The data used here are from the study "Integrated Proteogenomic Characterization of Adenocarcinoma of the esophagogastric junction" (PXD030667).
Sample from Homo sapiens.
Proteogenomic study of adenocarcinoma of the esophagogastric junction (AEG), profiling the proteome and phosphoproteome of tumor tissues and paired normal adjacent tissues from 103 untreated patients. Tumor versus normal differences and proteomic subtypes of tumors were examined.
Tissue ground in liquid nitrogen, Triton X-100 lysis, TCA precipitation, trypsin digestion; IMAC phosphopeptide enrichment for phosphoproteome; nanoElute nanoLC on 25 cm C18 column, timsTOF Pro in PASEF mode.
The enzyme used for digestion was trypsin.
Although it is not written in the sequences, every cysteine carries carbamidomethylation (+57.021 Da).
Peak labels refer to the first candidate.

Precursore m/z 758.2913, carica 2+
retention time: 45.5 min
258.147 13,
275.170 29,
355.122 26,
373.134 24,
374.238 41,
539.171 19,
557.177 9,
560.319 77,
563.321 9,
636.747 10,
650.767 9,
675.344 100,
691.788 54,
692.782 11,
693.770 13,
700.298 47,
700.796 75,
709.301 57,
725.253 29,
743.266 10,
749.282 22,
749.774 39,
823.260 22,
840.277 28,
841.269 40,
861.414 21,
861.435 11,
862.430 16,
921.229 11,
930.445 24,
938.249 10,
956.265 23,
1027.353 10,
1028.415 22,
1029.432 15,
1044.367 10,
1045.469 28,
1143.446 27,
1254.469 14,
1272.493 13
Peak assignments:
mz,ion
275.17,y2
374.24,y3
560.32,y4
675.34,y5
1028.42,y7
1143.45,y8
1272.49,y9
636.75,y9²⁺
693.77,y10²⁺
373.13,b3
956.27,b7
258.15,y2-NH3
930.45,y7-H3PO4
1045.47,y8-H3PO4
1254.47,y9-H2O
355.12,b3-H2O
557.18,b5-H3PO4
743.27,b6-H3PO4
938.25,b7-H2O
1044.37,b8-H3PO4
709.30,parent-H3PO4²⁺
749.28,parent-H2O²⁺
749.77,parent-NH3²⁺
Peptide call: ENEDS[Phospho]WDWVQK
Estimated confidence: secure
Runners-up: none in contention
Formula: C63H87N16O26P; Calculated monoisotopic mass: 1514.5715 Da; Intensity explained: 60%; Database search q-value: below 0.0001; Source protein: Integrin alpha-9 (ITGA9, Q13797); Protein positions: 1023-1033; Protein's organism: Homo sapiens; Residues the ladder does not order: S5-W6, Q10-K11